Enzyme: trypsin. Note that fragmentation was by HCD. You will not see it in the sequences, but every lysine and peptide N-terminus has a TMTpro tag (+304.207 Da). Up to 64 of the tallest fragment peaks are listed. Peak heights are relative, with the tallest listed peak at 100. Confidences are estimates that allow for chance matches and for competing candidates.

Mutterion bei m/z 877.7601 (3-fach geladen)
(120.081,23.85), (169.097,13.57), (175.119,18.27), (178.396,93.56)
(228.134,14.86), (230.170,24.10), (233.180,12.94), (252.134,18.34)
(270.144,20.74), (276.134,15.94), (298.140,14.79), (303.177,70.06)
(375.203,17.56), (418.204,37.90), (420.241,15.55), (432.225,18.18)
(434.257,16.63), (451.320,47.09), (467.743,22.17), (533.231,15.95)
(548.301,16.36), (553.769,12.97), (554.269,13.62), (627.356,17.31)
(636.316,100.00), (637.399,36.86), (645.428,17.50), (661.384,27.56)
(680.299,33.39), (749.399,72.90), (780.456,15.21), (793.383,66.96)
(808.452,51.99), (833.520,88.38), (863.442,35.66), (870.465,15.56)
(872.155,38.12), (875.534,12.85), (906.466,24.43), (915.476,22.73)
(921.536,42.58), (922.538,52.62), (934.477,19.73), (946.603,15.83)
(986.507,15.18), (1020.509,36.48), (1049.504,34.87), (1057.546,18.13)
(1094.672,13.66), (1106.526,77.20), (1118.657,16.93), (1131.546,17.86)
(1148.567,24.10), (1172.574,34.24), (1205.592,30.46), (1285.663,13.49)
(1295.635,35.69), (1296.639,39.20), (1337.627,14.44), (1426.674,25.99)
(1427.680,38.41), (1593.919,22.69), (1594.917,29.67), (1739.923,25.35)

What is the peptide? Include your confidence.
1. DSEINADGVMFQNIIFDDGAR, near certain

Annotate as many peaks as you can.
immonium F = 120.081, y1 = 175.119, int IN = 228.134, int FQ = 276.134, y3 = 303.177, y4 = 418.204, b1 = 420.241, y5 = 533.231, b3 = 636.316, y6 = 680.299, b4 = 749.399, y7 = 793.383, b5 = 863.442, y8 = 906.466, b6 = 934.477, y9 = 1020.509, b7 = 1049.504, b8 = 1106.526, y10-NH3 = 1131.546, y10 = 1148.567, b9 = 1205.592, y11 = 1295.635, y11 13C = 1296.639, y12 = 1426.674, y12 13C = 1427.680

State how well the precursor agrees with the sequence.
Taking 877.7609 as the calculated m/z, the error equals -0.9 ppm.

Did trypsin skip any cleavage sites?
The peptide contains none.